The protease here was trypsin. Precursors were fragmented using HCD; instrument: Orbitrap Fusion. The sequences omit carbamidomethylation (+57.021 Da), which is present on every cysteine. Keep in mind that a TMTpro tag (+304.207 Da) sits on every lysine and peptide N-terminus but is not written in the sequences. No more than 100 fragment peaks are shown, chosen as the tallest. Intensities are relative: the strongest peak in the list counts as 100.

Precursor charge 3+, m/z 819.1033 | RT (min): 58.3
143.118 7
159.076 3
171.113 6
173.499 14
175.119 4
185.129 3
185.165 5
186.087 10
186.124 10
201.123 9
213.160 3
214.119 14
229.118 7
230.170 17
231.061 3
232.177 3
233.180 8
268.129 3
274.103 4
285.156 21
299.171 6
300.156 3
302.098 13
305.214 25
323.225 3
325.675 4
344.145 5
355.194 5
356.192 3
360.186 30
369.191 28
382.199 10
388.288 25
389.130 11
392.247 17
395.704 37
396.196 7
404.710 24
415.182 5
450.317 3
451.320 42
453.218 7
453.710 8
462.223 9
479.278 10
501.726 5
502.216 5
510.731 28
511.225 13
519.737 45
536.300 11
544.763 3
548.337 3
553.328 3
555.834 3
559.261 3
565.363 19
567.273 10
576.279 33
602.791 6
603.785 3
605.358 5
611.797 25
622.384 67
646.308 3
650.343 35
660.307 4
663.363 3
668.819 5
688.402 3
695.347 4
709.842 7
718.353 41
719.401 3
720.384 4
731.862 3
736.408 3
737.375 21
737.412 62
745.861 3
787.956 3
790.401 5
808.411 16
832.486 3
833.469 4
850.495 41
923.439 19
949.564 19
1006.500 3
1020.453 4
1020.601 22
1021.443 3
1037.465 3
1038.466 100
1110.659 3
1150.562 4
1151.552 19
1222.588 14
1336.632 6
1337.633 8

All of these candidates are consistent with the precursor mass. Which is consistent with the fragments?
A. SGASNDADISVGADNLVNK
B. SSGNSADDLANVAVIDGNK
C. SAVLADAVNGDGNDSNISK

The peptide is SSGNSADDLANVAVIDGNK (B).

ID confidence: near certain, 99%
Marked peaks: y1 (451.320), y2 (565.363), y3 (622.384), y4 (737.412), y5 (850.495), y6 (949.564), y7 (1020.601), b1 (392.247), b2 (479.278), b3 (536.300), b4 (650.343), b5 (737.375), b6 (808.411), b7 (923.439), b8 (1038.466), b9 (1151.552), b10 (1222.588), b11 (1336.632), y2-NH3 (548.337), y3-NH3 (605.358), y4-H2O (719.401), y4-NH3 (720.384), y5-H2O (832.486), y5-NH3 (833.469), b6-H2O (790.401), b8-H2O (1020.453), b8-NH3 (1021.443), int. VA-CO (143.118), int. SA (159.076), int. VA (171.113), int. LA (185.129), int. VI-CO (185.165), int. AN (186.087), int. NV-CO (186.124), int. DL-CO (201.123), int. VI (213.160), int. NV (214.119), int. DL (229.118), int. DD (231.061), int. SAD (274.103), int. ANV (285.156), int. LAN (299.171), int. DLA (300.156), int. ADD (302.098), int. DDL (344.145), int. ANVA (356.192), int. SADD (389.130), int. ADDL (415.182), whole tag (305.214), b11 iso1 (1337.633)